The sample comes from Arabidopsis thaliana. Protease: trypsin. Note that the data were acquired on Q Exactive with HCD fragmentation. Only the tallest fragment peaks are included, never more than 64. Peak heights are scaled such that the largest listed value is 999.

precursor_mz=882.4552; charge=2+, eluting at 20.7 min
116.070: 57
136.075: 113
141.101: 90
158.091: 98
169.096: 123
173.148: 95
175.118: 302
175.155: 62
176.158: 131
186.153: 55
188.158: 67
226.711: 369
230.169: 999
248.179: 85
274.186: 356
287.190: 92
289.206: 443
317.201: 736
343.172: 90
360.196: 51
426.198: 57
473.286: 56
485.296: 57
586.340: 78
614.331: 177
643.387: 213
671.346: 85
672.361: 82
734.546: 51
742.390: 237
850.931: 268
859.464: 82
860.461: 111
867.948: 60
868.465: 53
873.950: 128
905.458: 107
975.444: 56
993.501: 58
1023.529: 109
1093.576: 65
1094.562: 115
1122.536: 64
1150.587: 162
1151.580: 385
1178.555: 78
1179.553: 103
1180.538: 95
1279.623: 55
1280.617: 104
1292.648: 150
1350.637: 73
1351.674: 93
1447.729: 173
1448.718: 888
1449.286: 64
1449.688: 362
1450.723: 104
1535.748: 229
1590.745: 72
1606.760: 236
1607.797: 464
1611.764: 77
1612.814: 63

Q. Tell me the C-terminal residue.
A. R, that is, arginine.

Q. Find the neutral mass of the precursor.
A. Evaluating 2 × (m/z − 1.00728) gives 1762.896 Da.

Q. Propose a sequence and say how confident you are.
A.
1. [+229.1629]-SPAEGAYSEGLLNAR: 99%

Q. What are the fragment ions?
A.
mz,ion
136.075,Y immonium
158.091,y1-17
175.118,y1
230.169,whole tag
289.206,a1
317.201,b1
343.172,y3-17
360.196,y3
426.198,int(PAEGA)
473.286,y4
485.296,b3
586.340,a4
614.331,b4
643.387,y6
671.346,b5
742.390,b6
859.464,y8
873.950,precursor-17^2
905.458,b7
1093.576,y10
1150.587,y11
1178.555,b10
1179.553,b10 isotope
1180.538,b10 2nd isotope
1279.623,y12
1350.637,y13
1447.729,y14

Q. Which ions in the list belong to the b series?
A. b1, b3, b4, b5, b6, b7 and b10.

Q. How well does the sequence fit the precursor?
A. Expected m/z 882.4599; deviation -5.3 ppm.

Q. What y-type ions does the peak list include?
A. y1, y3, y4, y6, y8, y10, y11, y12, y13 and y14.

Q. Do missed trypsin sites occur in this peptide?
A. Zero missed sites.